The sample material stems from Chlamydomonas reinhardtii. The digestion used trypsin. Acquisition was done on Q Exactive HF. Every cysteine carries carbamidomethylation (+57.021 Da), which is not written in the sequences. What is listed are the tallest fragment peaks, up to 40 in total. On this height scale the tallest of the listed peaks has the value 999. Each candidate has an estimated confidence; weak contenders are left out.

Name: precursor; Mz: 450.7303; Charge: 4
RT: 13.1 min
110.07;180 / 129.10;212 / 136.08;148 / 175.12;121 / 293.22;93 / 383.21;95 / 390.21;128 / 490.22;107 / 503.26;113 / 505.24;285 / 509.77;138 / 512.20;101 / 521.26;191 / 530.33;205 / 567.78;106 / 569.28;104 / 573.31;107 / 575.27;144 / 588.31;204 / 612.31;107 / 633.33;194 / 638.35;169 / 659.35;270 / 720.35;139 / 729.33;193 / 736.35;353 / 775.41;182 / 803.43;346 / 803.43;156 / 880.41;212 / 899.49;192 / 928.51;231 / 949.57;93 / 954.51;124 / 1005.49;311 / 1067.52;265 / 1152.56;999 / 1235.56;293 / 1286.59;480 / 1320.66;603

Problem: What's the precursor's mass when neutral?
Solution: 1798.892 Da, obtained as 4 × (m/z − 1.00728).

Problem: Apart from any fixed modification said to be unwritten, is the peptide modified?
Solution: Modifications to report: none.

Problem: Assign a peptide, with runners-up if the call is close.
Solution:
  VATAHPAFSDGLKDQSR (near certain)

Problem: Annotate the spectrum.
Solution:
110.07	Imm-H
175.12	y1
390.21	y3
503.26	y9++
505.24	y4
567.78	y10-H2O++
612.31	y11++
633.33	y5
720.35	y13-H2O++
803.43	y7
1005.49	y9
1152.56	y10
1320.66	y12

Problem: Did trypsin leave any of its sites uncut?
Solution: 1 found, after K13.

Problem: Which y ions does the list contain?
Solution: y1, y3, y4, y5, y7, y9, y10, y11 and y12.